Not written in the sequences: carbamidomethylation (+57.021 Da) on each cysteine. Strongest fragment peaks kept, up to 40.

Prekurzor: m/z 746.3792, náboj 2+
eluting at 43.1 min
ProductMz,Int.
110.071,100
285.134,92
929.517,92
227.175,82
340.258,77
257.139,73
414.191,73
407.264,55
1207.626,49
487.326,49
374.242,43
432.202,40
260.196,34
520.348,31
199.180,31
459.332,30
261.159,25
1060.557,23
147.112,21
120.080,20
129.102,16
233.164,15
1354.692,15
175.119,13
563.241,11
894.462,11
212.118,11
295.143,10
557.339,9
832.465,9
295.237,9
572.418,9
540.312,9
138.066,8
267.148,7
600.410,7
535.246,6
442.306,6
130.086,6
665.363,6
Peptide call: HFFMPGFAPLTAR
Confidence: 0.99
Elemental formula: C72H102N18O15S
Precursor error: -3.6 ppm
Intensity explained: 53%
Precursor neutral mass: 1490.744 Da
Identified fragments:
* 110.071 = H immonium
* 120.080 = F immonium
* 175.119 = y1
* 257.139 = a2
* 267.148 = internal FF-CO
* 285.134 = b2
* 295.143 = internal FF
* 414.191 = b3-H2O
* 432.202 = b3
* 535.246 = a4
* 540.312 = y5-NH3
* 557.339 = y5
* 563.241 = b4
* 832.465 = y8
* 929.517 = y9
* 1060.557 = y10
* 1207.626 = y11
* 1354.692 = y12

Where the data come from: Species of origin: Homo sapiens. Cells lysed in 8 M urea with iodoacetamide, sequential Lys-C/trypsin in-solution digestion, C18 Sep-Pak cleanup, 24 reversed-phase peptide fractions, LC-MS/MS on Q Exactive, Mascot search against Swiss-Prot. Conditions of this sample: run type: fraction series; strain: HCCLM3; material: cells; health: hepatocellular carcinoma; method: Q Exactive, data-dependent LC-MS/MS. MS/MS fragmentation: HCD.